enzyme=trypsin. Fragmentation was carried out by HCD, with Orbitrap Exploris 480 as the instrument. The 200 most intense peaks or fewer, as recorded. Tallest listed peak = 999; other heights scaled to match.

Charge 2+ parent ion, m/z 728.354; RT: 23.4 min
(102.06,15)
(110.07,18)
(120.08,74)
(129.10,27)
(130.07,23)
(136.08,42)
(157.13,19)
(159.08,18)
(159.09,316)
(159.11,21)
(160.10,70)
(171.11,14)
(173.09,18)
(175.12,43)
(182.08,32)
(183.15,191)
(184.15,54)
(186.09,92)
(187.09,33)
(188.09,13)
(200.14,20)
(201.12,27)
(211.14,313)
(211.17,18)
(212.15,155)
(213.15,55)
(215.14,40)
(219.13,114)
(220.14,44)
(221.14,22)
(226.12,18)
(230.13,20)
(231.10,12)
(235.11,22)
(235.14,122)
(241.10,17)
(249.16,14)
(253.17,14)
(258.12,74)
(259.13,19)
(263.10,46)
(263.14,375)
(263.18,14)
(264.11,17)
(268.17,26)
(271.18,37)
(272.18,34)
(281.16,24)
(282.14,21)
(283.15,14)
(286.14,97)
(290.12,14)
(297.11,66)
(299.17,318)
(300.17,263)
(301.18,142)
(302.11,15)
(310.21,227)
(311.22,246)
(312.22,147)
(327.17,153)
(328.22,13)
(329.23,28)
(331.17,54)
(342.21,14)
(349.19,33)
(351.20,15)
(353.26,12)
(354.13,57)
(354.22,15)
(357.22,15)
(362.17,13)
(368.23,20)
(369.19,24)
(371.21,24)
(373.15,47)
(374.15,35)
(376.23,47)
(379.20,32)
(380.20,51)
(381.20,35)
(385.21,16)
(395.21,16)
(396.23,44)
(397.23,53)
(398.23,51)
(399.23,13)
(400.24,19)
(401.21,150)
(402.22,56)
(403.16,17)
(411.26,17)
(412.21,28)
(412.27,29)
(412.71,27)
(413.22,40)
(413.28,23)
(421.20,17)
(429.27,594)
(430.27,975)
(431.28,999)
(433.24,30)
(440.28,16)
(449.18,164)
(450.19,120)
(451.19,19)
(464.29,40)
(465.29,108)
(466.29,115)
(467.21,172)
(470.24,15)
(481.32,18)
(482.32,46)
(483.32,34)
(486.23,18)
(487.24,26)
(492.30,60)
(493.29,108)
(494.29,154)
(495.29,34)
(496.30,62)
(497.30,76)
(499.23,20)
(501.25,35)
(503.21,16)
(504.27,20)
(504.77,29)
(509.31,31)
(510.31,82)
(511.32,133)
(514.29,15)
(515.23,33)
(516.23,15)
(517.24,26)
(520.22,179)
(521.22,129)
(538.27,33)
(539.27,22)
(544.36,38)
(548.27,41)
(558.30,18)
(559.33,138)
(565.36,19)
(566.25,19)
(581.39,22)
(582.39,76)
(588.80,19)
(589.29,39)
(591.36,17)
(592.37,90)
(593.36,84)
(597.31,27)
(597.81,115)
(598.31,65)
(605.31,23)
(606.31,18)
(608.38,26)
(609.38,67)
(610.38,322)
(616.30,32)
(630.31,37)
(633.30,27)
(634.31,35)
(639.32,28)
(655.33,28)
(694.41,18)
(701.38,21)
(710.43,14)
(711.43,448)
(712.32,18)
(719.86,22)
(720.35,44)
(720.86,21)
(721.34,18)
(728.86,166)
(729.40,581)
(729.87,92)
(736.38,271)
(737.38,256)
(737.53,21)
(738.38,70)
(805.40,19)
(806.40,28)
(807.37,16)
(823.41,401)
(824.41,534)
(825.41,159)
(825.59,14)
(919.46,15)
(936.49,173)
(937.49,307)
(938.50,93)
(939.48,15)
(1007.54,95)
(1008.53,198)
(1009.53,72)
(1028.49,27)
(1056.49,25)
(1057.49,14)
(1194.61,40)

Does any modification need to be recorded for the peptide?
None.

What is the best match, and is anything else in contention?
FDWAISPTHPER
Confidence: confident

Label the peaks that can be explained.
102.06 → imm E
110.07 → imm H
120.08 → imm F
159.09 → imm W
160.10 → imm W M+1
175.12 → y1
263.10 → b2
264.11 → b2 M+1
401.21 → y3
402.22 → y3 M+1
412.21 → y7(2+)
412.71 → y7(2+) M+1
449.18 → b3
504.27 → y9(2+)
520.22 → b4
538.27 → y4
539.27 → y4 M+1
588.80 → y10-NH3(2+)
597.31 → y10(2+)
605.31 → a5
633.30 → b5
639.32 → y5
736.38 → y6
737.38 → y6 M+1
738.38 → y6 M+2
805.40 → y7-H2O
823.41 → y7
919.46 → y8-NH3
936.49 → y8
1007.54 → y9

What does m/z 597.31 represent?
Peak m/z 597.31 -> y10(2+): the last 10 residues (WAISPTHPER), charge 2+.

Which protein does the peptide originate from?
Acetoin utilization deacetylase AcuC (SAMN02745218_00373, A0A1M4U1E6, Desulfofundulus australicus), residues 14 to 25 (shared; other genes: 2).